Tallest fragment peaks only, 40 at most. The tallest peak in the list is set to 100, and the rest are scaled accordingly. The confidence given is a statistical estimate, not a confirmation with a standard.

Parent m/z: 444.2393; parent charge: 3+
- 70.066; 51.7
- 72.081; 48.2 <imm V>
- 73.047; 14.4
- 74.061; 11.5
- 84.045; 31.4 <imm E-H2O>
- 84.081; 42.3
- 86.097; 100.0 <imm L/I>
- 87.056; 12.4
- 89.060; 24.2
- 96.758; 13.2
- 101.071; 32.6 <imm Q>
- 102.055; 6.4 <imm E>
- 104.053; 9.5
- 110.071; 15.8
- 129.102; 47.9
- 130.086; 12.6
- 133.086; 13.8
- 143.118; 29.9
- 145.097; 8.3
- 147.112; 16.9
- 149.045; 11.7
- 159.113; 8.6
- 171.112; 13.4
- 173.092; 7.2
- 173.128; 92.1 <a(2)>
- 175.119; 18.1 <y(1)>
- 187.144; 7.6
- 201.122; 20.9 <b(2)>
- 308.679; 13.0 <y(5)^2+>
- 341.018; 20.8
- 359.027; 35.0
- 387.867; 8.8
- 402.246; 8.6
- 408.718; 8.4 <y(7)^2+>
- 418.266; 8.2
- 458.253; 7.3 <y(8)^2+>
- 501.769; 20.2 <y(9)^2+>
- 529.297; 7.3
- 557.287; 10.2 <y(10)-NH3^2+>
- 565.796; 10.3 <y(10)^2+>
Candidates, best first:
- SLQSVAEERVGR (0.98)
Mods: none | Chemical formula: C54H95N19O20 | Calculated mass: 1329.7001 Da | Error: -3.0 ppm | Intensity explained: 48% | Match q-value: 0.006 | Observed mass: 1329.696 Da | Order not fixed by the main ion series: S1-L2, A6-E7, E8-G11

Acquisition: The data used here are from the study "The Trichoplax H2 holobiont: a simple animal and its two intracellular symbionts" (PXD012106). Sample: Trichoplax sp. H2. Sample details: material: whole animals. The protease used was trypsin. Spectra were acquired by HCD fragmentation; the instrument was Q Exactive.